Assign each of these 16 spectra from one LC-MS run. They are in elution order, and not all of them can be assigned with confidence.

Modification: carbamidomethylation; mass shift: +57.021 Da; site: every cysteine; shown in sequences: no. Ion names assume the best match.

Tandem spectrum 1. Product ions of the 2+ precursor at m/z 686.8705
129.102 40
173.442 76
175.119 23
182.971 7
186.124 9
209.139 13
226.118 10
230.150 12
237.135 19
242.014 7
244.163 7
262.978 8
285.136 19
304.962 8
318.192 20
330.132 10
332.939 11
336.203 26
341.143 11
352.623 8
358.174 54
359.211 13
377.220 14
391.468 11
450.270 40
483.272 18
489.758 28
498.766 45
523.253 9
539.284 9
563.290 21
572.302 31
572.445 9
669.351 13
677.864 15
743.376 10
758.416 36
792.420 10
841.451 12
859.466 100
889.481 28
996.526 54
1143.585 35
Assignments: 175.119 = y1; 230.150 = b2; 285.136 = int(FH); 359.211 = b3-H2O; 377.220 = b3; 489.758 = y8-H2O 2+; 498.766 = y8 2+; 563.290 = y9-H2O 2+; 572.302 = y9 2+; 677.864 = parent-H2O 2+; 743.376 = b6; 758.416 = y6; 841.451 = y7-H2O; 859.466 = y7; 996.526 = y8; 1143.585 = y9
Best hit: TKFHTQEQVVR (prob. 99%)
Mass error: +0.4 ppm
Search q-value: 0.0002
Measured neutral mass: 1371.726 Da

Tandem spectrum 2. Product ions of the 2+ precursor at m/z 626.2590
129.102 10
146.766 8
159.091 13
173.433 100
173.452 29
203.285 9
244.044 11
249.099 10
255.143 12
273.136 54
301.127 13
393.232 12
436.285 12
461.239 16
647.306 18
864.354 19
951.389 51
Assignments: 129.102 = y1-H2O; 159.091 = immonium W; 273.136 = a2; 301.127 = b2; 461.239 = y4; 647.306 = y6; 864.354 = y8; 951.389 = y9
Best hit: NWSGCGEGEQK (prob. 90%)
Mass error: +3.9 ppm
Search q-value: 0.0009
Measured neutral mass: 1250.503 Da

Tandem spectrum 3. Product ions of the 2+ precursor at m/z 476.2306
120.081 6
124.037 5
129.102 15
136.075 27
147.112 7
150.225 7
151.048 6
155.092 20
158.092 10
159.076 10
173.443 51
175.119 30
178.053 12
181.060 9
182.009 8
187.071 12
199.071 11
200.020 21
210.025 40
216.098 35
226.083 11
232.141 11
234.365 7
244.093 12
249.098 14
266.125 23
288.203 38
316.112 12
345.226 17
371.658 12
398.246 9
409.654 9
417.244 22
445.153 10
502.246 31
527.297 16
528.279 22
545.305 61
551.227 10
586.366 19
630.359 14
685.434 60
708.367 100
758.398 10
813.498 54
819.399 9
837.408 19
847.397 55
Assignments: 136.075 = immonium Y; 158.092 = y1-NH3; 175.119 = y1; 216.098 = a2; 226.083 = b2-H2O; 244.093 = b2; 288.203 = y2; 417.244 = y3; 527.297 = y4-H2O; 528.279 = y4-NH3; 545.305 = y4; 708.367 = y5; 819.399 = y6-H2O; 837.408 = y6
Best hit: NEYQELR (prob. 99%)
Mass error: +0.9 ppm
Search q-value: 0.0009
Measured neutral mass: 950.447 Da

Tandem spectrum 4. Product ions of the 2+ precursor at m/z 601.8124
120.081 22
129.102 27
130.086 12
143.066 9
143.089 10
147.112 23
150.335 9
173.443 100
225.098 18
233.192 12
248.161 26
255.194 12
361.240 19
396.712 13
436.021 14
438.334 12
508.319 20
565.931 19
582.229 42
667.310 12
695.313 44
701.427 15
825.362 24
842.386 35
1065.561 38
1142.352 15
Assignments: 120.081 = immonium F; 129.102 = y1-H2O; 130.086 = y1-NH3; 147.112 = y1; 225.098 = b2; 248.161 = y2; 361.240 = y3; 508.319 = y4; 582.229 = b5; 695.313 = b6; 825.362 = b7-NH3; 842.386 = b7; 1065.561 = y9
Best hit: HSENNLFLTK (prob. 99%)
Mass error: +0.9 ppm
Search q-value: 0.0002
Measured neutral mass: 1201.610 Da

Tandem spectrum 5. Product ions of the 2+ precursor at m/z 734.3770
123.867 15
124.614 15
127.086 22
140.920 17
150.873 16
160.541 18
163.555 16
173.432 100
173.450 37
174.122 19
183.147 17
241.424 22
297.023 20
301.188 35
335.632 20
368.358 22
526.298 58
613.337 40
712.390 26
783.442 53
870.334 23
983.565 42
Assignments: 127.086 = a2; 301.188 = y3; 526.298 = y6; 613.337 = y7; 712.390 = y8; 783.442 = y9; 983.565 = y11
Best hit: GPSQDSLAVSPAGPGK (prob. 90%)
Mass error: +2.0 ppm
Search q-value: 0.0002
Measured neutral mass: 1466.739 Da

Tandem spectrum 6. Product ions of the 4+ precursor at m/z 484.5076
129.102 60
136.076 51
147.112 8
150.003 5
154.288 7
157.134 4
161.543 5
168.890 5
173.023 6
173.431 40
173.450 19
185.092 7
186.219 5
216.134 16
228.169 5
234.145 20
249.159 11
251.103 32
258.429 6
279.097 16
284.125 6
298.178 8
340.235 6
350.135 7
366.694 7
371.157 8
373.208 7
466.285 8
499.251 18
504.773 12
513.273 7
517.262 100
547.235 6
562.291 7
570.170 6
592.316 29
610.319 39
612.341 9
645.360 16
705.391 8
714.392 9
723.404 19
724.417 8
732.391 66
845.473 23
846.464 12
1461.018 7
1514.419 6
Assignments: 129.102 = y1-H2O; 136.076 = immonium Y; 147.112 = y1; 185.092 = int(PS); 216.134 = y2-H2O; 228.169 = int(VK); 234.145 = y2; 251.103 = int(DY-CO); 279.097 = int(DY); 284.125 = int(PGE); 298.178 = int(PSL); 350.135 = int(ADY); 366.694 = y7 2+; 371.157 = int(PGES); 499.251 = y5-H2O; 504.773 = y9 2+; 517.262 = y5; 562.291 = y10 2+; 610.319 = b6-H2O; 645.360 = y6; 714.392 = y7-H2O; 723.404 = b7-H2O; 732.391 = y7; 845.473 = y8
Best hit: ESVKPSLADYLSKPGESK (prob. 90%)
Mass error: +0.8 ppm
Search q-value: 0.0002
Measured neutral mass: 1934.001 Da

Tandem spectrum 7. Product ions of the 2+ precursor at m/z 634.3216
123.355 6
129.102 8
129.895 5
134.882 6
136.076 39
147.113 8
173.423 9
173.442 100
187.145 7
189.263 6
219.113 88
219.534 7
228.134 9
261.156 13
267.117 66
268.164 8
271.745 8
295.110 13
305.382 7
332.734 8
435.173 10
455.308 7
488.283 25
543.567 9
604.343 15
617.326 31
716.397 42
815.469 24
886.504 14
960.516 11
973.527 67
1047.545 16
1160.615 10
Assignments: 129.102 = y1-H2O; 136.076 = immonium Y; 147.113 = y1; 228.134 = int(NL); 261.156 = y2; 267.117 = a2; 295.110 = b2; 435.173 = b4-H2O; 488.283 = y4; 617.326 = y5; 716.397 = y6; 815.469 = y7; 886.504 = y8; 973.527 = y9
Best hit: YMSAVVENLNK (prob. 99%)
Mass error: +0.6 ppm
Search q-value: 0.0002
Measured neutral mass: 1266.629 Da

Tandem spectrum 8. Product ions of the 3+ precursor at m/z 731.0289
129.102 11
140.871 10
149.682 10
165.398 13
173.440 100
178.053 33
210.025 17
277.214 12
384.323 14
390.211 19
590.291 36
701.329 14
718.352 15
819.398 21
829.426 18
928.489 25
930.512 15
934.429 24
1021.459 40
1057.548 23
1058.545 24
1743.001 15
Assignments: 390.211 = y3; 590.291 = y5; 701.329 = y6-NH3; 718.352 = y6; 819.398 = y7; 829.426 = b8; 928.489 = b9; 934.429 = y8; 1021.459 = y9; 1057.548 = b10; 1058.545 = b10 iso1
Best hit: KPGSVCSLVELSDTQAESQR (prob. 90%)
Mass error: +2.8 ppm
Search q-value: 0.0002
Measured neutral mass: 2190.065 Da

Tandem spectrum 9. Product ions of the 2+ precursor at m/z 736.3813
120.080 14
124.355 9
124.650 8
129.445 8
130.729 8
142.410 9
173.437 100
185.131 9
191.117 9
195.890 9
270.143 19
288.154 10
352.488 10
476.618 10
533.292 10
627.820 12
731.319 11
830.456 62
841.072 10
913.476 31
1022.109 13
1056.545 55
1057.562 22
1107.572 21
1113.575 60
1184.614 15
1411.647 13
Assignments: 185.131 = int(LA); 270.143 = b3-H2O; 288.154 = b3; 533.292 = y4; 830.456 = y7; 1056.545 = y9; 1113.575 = y10; 1184.614 = y11
Best hit: SSLAGPEPSLTWAR (prob. 90%)
Mass error: +0.9 ppm
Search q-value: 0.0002
Measured neutral mass: 1470.748 Da

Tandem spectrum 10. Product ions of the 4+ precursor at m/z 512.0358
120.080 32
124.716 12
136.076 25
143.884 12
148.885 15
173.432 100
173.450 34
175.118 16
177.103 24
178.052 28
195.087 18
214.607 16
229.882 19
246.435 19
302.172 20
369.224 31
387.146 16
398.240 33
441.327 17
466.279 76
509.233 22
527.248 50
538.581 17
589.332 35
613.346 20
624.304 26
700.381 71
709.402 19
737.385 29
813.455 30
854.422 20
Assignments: 120.080 = immonium F; 175.118 = y1; 195.087 = int(GH); 369.224 = y3; 466.279 = y4; 527.248 = b5-H2O; 589.332 = y11 2+; 613.346 = y5; 624.304 = b6-H2O; 700.381 = y6; 737.385 = b7-H2O; 813.455 = y7
Best hit: EAEKSPLLGLGHLSFPPPR (prob. 90%)
Mass error: +1.7 ppm
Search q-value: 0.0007
Measured neutral mass: 2044.114 Da

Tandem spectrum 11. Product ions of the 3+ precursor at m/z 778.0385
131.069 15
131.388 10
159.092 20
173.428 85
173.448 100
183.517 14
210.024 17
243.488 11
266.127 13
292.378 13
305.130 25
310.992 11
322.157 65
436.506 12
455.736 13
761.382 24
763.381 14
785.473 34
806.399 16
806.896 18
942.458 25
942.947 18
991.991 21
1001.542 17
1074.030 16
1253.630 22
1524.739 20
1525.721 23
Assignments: 159.092 = immonium W; 322.157 = a2; 785.473 = y6; 806.399 = y14 2+; 806.896 = y14 2+ iso1; 942.458 = y17 2+; 991.991 = y18 2+; 1001.542 = y8; 1253.630 = y10; 1524.739 = y13
Best hit: WYVGSQSPSSHDSEPWTILR (prob. 90%)
Mass error: +0.7 ppm
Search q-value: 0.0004
Measured neutral mass: 2331.094 Da

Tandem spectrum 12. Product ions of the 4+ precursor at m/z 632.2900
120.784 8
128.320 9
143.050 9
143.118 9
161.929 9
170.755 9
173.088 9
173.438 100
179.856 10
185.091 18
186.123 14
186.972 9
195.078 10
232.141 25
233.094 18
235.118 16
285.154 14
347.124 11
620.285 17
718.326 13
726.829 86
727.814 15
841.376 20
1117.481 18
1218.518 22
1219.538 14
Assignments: 232.141 = y2; 233.094 = a2; 285.154 = int(GLN); 620.285 = y5; 718.326 = y12-NH3 2+; 726.829 = y12 2+; 1117.481 = y9; 1218.518 = y10
Best hit: EMAMGLNVLDPHTSHSWLCDGR (prob. 60%)
Measured neutral mass: 2525.131 Da

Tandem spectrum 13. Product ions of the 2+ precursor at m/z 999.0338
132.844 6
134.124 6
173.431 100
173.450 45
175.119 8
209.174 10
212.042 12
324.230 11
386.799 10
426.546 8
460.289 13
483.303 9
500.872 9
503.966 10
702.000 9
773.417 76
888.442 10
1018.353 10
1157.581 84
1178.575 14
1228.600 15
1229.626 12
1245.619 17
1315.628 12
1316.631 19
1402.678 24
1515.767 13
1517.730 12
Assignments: 175.119 = y1; 324.230 = int(PLL); 460.289 = y4; 773.417 = y7; 888.442 = y8; 1157.581 = y11; 1402.678 = y14; 1515.767 = y15
Best hit: ASPLLLSSAPATDPTDAITR (prob. 90%)
Mass error: +2.7 ppm
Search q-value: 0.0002
Measured neutral mass: 1996.053 Da

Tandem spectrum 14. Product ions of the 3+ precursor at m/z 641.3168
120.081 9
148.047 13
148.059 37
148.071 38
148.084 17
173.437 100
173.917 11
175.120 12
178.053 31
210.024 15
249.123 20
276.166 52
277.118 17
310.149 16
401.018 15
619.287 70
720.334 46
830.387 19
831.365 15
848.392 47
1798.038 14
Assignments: 120.081 = immonium F; 175.120 = y1; 249.123 = a2; 276.166 = y2; 277.118 = b2; 310.149 = y5 2+; 619.287 = y5; 720.334 = y6; 830.387 = y7-H2O; 831.365 = y7-NH3; 848.392 = y7
Best hit: EFVEAIGNTLQTPMDTR (prob. 90%)
Mass error: +1.8 ppm
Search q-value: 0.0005
Measured neutral mass: 1920.929 Da

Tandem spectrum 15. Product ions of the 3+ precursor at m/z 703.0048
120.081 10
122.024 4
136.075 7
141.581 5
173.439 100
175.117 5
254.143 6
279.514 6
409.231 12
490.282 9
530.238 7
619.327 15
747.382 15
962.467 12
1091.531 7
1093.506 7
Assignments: 175.117 = y1; 490.282 = y4; 530.238 = b4; 619.327 = y5; 747.382 = y6; 962.467 = y8; 1091.531 = y9
Best hit: LCQQLEMLENTQEIMAR (prob. 90%)
Mass error: +0.8 ppm
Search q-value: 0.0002
Measured neutral mass: 2105.993 Da

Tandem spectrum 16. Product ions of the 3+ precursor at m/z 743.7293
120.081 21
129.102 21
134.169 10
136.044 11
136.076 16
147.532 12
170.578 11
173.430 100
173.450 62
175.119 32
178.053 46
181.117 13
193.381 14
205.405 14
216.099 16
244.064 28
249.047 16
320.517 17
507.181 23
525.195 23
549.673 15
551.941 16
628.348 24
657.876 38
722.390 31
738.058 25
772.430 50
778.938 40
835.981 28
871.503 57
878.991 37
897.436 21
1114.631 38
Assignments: 175.119 = y1; 657.876 = y11 2+; 722.390 = y12 2+; 738.058 = parent-NH3 3+; 772.430 = y6; 778.938 = y13 2+; 871.503 = y7; 878.991 = y15 2+; 897.436 = b8-H2O; 1114.631 = y9
Best hit: QENTSLLESLDKVQQEVLR (prob. 90%)
Mass error: +0.6 ppm
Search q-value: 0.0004
Measured neutral mass: 2228.166 Da

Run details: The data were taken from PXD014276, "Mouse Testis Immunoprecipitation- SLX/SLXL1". In terms of species, the sample is from Mus musculus. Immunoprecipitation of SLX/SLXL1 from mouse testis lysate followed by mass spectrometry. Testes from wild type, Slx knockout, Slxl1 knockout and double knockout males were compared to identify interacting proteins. Sample details: material: testis lysate; treatment: SLX/SLXL1 antibody immunoprecipitation. Protease: trypsin. Fragmentation was done with HCD.